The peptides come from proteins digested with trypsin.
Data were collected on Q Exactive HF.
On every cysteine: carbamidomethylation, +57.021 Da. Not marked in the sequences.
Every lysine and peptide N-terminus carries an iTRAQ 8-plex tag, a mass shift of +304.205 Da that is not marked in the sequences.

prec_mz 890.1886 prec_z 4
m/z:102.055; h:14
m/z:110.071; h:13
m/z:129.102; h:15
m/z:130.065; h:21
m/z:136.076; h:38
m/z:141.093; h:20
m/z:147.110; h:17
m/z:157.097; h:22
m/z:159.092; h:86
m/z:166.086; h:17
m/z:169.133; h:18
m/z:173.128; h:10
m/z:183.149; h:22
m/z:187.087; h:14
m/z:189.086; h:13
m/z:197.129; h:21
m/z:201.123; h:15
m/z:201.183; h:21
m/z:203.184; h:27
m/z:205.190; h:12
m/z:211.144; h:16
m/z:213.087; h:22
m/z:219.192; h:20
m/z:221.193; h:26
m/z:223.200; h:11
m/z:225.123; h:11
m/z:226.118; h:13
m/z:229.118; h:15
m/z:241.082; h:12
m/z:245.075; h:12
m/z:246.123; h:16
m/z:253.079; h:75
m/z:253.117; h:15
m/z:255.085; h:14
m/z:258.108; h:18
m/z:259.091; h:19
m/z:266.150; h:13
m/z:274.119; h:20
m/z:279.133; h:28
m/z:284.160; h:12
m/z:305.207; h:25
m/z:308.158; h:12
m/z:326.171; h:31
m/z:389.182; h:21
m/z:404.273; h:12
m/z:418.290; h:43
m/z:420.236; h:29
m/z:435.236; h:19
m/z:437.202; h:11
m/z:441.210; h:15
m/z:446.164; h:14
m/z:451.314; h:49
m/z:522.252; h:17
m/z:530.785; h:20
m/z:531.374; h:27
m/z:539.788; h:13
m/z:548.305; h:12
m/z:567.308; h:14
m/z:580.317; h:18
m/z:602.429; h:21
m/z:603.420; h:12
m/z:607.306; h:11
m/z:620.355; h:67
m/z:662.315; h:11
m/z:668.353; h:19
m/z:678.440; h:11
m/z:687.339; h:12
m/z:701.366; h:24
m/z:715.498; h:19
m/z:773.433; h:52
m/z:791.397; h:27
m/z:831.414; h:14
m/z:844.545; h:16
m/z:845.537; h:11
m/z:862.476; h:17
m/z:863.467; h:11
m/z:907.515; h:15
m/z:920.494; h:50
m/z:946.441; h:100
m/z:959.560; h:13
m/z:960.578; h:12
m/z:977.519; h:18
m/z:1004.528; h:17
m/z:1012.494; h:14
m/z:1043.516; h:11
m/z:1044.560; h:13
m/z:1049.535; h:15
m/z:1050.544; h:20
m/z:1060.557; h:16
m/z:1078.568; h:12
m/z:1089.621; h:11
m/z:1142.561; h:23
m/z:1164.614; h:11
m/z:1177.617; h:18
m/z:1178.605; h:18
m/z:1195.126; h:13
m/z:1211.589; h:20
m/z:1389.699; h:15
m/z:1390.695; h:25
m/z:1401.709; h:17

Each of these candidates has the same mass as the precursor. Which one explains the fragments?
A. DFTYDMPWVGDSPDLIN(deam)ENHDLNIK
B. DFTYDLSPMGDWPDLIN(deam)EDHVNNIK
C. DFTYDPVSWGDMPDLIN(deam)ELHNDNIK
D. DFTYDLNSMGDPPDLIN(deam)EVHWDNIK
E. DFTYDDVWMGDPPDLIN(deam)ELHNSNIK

Answer: C

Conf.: 95%
Peak identities:
mz,ion
102.055,imm E
110.071,imm H
136.076,imm Y
159.092,imm W
266.150,int. PVS-H2O
284.160,int. PVS
326.171,int. PDL
420.236,b1
446.164,int. SWGD
451.314,y1
567.308,b2
668.353,b3
678.440,y3
701.366,y9 2+
831.414,b4
863.467,y12-NH3 2+
907.515,y5
920.494,y13 2+
946.441,b5
1043.516,b6
1044.560,y6
1142.561,b7
1211.589,b8-H2O
1401.709,y9